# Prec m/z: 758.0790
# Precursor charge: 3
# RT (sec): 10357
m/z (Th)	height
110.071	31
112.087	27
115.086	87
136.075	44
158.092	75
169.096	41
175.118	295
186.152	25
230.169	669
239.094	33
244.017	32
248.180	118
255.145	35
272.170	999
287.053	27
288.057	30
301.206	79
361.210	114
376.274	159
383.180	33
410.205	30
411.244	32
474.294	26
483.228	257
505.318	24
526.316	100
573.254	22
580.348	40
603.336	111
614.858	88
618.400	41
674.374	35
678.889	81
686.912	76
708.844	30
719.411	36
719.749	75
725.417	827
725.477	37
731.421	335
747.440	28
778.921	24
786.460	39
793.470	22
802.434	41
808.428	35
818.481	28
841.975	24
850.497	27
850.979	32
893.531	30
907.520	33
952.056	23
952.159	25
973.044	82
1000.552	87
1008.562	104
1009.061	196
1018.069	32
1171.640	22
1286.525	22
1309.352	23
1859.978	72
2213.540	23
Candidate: [TMT6plex]-MLEAQK[TMT6plex]S[Phospho]QAELEK[TMT6plex]
Match confidence: near certain
PTMs: a TMT 6/10/11-plex tag on the N-terminus, a TMT 6/10/11-plex tag on K6, phosphorylation on S7 and a TMT 6/10/11-plex tag on K13 | Precursor mass error: -0.1 ppm | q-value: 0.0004
Fragment matches: {"376.274": "y1", "505.318": "y2", "618.400": "y3", "747.440": "y4", "818.481": "y5", "361.210": "b1", "474.294": "b2", "603.336": "b3", "674.374": "b4", "802.434": "b5", "580.348": "b6++", "686.912": "y8-H3PO4++", "786.460": "y10-H3PO4++", "850.979": "y11-H3PO4++", "907.520": "y12-H3PO4++", "614.858": "b7-H3PO4++", "678.889": "b8-H3PO4++", "778.921": "b10-H3PO4++", "725.417": "parent-H3PO4+++", "230.169": "tag ion"}

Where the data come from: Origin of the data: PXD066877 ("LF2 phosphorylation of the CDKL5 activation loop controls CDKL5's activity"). The specimen is from Chlamydomonas reinhardtii. The study asks how the kinase CDKL5 (LF5) is activated by LF2 and how its loss changes cilia in Chlamydomonas. Purified flagella from wild type and lf5 mutant cells, along with CDKL5 mutant and rescued strains, were compared by TMT-labelled proteomics and phosphoproteomics. Each run holds a TMT mix of several strains. Conditions of this sample: method: TMT 6-plex, Q Exactive Plus. Digestion enzyme: trypsin. Fragmentation mode: HCD.